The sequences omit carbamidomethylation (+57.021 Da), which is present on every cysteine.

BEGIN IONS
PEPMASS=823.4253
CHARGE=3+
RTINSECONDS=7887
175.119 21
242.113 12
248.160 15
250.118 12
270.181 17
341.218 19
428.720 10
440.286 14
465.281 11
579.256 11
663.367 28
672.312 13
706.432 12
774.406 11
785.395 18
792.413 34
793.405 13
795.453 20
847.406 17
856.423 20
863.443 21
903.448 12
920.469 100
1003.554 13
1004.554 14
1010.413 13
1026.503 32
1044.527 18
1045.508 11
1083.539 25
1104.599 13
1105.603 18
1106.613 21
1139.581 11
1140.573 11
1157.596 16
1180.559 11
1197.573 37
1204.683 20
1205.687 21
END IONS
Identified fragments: 248.160 y2+ +TK | 663.367 y6+ | 792.413 y7+ +E | 863.443 y8+ +A | 920.469 y9+ +G | 1083.539 y10+ +Y | 1197.573 y11+ +N | 1045.508 b9+ | 903.448 b16++ | 774.406 y7-H2O+ | 1180.559 y11-NH3+ | 1140.573 b10-H2O+ | 341.218 internal-LLN
Top candidate: (carb)-KNQMQIASTLLNYGAETNTVTK
Conf.: speculative
Alternative assignments: nothing close

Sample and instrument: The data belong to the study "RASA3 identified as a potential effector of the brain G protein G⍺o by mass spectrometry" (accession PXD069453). Taxonomy: Mus musculus. The study asks whether activated Gαo directly binds effector proteins in the brain. Gαo complexes were immunopurified from mouse brain lysates pretreated with GDP or GTPγS, with control IgG immunoprecipitations as negative controls, in triplicate, and analysed by LC-MS/MS to find proteins enriched with active Gαo. Sample conditions: material: whole brain lysate immunoprecipitate; treatment: control IgG IP; extract: gel plug in-gel tryptic digest. The digestion used trypsin. Data acquired on Q Exactive Plus.